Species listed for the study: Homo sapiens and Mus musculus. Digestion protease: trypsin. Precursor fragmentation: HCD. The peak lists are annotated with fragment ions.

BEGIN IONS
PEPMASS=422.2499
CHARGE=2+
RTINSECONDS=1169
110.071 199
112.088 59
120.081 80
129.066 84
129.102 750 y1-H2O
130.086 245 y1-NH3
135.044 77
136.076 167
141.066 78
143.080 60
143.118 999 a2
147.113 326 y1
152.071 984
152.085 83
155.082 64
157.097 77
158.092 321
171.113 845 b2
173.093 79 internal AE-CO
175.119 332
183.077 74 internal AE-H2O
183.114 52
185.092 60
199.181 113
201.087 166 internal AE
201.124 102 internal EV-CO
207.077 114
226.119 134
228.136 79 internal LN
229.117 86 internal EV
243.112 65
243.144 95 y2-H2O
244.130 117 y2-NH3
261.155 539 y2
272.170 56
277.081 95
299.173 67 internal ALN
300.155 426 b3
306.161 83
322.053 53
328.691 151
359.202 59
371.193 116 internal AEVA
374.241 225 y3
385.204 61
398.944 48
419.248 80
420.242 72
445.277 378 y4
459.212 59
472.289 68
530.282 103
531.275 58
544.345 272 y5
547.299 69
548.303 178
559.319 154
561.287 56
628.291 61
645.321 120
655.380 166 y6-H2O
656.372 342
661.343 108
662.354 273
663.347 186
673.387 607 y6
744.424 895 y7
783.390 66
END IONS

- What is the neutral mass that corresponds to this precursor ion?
  Subtract 1.00728 from the m/z and multiply the result by 2: 842.485 Da.

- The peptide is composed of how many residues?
  Number of residues: 8.

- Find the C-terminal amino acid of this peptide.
  Lysine, written K.

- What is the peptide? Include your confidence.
  VAEVALNK (confidence 99%)

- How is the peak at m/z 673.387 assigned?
  m/z 673.387 = y6; the last 6 residues (EVALNK), charge 1+.

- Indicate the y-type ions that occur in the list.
  y1, y2, y3, y4, y5, y6 and y7.

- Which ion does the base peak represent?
  Ion: a2. m/z: 143.118. Corresponds to the first 2 residues (VA), charge 1+, minus CO.